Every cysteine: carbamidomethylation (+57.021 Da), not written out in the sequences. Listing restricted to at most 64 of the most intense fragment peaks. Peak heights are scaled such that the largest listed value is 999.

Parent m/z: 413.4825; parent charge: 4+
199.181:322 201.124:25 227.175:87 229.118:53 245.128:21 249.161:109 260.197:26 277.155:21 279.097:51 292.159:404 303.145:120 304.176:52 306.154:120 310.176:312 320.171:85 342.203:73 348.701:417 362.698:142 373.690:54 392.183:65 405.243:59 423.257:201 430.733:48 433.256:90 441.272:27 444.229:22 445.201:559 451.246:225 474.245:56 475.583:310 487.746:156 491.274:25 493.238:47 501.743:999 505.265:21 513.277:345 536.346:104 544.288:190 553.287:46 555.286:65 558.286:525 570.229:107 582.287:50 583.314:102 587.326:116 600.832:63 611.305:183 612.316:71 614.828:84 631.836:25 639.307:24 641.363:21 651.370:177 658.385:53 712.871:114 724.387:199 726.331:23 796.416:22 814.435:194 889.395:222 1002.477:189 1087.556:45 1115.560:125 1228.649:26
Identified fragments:
ion	m/z
b9++	558.286
y12+++	513.277
a2	199.181
y2	310.176
y11+++	475.583
y3	423.257
y6	814.435
y9-H2O++	544.288
y5	651.370
b9	1115.560
y11++	712.871
internal PGHYD	570.229
y4	536.346
internal LYR	433.256
b2	227.175
b10++	614.828
internal DIL	342.203
internal YDI	392.183
internal YRPG	474.245
y9++	553.287
y9-H2O	1087.556
b10	1228.649
internal YDIL	505.265
Peptide: LLYRPGHYDILYK
Assignment confidence: high
Other contenders: none found
Modifications: none; Elemental formula: C80H119N19O19; Precursor mass error: +4.8 ppm; Organism: Homo sapiens; Precursor neutral mass: 1649.901 Da; Residues whose order the peaks leave open: Y3-R4, P5-H7, Y12-K13
Probably co-isolated: RFFMGNQVLK, charge 3, m/z 413.89; its peaks: y2 260.197, b2 304.176, b3 451.246, b4 582.287, b5 639.307, y6 658.385

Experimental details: The sample material stems from Homo sapiens. Sample conditions: run type: fraction series; material: cell lysate tryptic digest; method: 2D SCX-RP UHPLC-MS/MS, short gradients; fraction: SCX 500 mM salt step. Ions fragmented via HCD.